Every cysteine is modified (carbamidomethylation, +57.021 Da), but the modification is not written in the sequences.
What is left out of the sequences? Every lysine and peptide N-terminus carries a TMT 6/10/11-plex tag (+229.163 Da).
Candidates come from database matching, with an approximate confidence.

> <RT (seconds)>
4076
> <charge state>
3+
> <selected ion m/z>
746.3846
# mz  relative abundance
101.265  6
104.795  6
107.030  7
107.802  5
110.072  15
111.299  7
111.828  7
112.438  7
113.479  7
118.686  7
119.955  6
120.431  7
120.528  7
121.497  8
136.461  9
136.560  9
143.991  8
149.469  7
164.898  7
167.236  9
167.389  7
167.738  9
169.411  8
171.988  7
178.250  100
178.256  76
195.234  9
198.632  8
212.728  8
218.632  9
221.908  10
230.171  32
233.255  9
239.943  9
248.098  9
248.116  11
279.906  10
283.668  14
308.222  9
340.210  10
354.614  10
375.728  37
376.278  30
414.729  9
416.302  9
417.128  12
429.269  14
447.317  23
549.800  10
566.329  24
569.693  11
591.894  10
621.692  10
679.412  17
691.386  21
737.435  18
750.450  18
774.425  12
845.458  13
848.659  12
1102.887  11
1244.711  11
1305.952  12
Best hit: AQHLAFNSETAM[Oxidation]EDAK
Confidence in the match: confident, 99%
Other contenders: none
Mods: oxidation on M12; Elemental formula: C90[13C]8H155N23[15N]2O32S; Cleavages seen: 8 of 15; Measured neutral mass: 2236.132 Da; Peptide ends: one end was not made by the enzyme
Peak identities: 376.278 [y1] | 447.317 [y2] | 691.386 [y4] | 429.269 [b2] | 566.329 [b3] | 283.668 [b3++] | 679.412 [b4] | 340.210 [b4++] | 750.450 [b5] | 375.728 [b5++] | 549.800 [b8++] | 774.425 [y5-CH4SO] | 845.458 [y6-CH4SO] | 110.072 [Imm-H] | 230.171 [intact tag]

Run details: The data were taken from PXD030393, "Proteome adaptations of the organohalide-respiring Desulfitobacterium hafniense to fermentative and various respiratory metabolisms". The origin of the sample is Desulfitobacterium hafniense DCB-2. Sample conditions: strain: DCB-2; material: cells; extract: OFF-Gel peptide fraction; fraction: 03. Protease: trypsin. Spectra from Orbitrap Fusion Lumos, fragmentation method HCD.